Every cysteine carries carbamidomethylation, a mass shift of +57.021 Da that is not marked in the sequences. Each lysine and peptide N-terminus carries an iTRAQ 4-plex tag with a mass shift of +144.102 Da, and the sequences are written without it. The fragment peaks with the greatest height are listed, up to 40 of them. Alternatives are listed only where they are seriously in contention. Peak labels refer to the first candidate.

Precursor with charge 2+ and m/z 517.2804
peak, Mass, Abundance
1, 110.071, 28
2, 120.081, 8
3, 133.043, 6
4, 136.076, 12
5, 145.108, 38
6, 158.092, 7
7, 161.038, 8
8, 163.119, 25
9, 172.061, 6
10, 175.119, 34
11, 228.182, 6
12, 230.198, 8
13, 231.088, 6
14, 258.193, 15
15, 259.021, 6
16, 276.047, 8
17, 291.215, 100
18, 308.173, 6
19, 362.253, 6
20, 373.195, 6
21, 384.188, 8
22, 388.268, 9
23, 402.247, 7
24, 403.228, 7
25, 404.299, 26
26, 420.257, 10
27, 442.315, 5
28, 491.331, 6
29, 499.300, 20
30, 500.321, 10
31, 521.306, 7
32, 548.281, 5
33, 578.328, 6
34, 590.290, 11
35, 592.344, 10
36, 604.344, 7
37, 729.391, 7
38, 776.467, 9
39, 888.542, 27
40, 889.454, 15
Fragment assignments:
  120.081 imm F
  145.108 cleaved tag
  158.092 y1-NH3
  175.119 y1
  373.195 b2
  384.188 y3-NH3
  548.281 y4
Peptide call: NNIFPER
How sure: 0.90
Calculated monoisotopic mass: 1032.5474 Da | Error: -1.1 ppm | Explained intensity: 19% | Taxon: Mus musculus | Residues the ladder does not order: N1-N2, F4-E6

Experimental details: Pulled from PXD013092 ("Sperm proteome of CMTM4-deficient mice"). The sample under study is from Mus musculus. Protein digestion was performed with trypsin. These spectra were measured on Q Exactive.